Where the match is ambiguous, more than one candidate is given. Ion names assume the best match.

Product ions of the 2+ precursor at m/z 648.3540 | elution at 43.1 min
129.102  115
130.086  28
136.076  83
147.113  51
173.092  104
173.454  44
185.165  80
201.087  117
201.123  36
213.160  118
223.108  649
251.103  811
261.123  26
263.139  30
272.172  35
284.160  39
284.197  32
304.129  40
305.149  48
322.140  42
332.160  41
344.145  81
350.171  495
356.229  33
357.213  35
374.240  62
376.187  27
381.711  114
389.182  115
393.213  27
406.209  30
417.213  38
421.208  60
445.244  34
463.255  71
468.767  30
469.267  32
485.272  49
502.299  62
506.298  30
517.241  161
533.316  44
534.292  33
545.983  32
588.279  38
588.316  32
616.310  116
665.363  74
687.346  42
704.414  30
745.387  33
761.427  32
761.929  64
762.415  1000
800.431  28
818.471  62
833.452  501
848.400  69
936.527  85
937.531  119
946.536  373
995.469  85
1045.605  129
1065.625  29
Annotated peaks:
129.102	y1-H2O
130.086	y1-NH3
136.076	immonium Y
147.113	y1
185.165	int. VL-CO
213.160	int. VL
223.108	a2
251.103	b2
261.123	int. PY
263.139	int. YV
284.197	int. VLA
332.160	b3-H2O
350.171	b3
356.229	y3-H2O
357.213	y3-NH3
374.240	y3
381.711	y6^2
389.182	int. PYQ
445.244	b4-H2O
463.255	b4
485.272	y4-NH3
502.299	y4
506.298	a5
517.241	int. PYQQ
534.292	b5
616.310	int. PYQQV
665.363	y5
745.387	y6-NH3
762.415	y6
833.452	y7
946.536	y8
1045.605	y9
Match: SYVLAPYQQVK
P(correct): 0.99
Next best: n/a
PTMs: none; Molecular formula: C61H94N14O17; Monoisotopic mass: 1294.6921 Da; Precursor mass error: +1.0 ppm; Explained intensity: 77%; Bonds covered: 8 of 10

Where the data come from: Species in the dataset: Sulfurospirillum multivorans and Sulfurospirillum cavolei NBRC 109482. Recorded for this sample: material: cells; extract: crude extract, short SDS gel cleanup. The protease here was trypsin. Instrument: Orbitrap Fusion; fragmentation: HCD.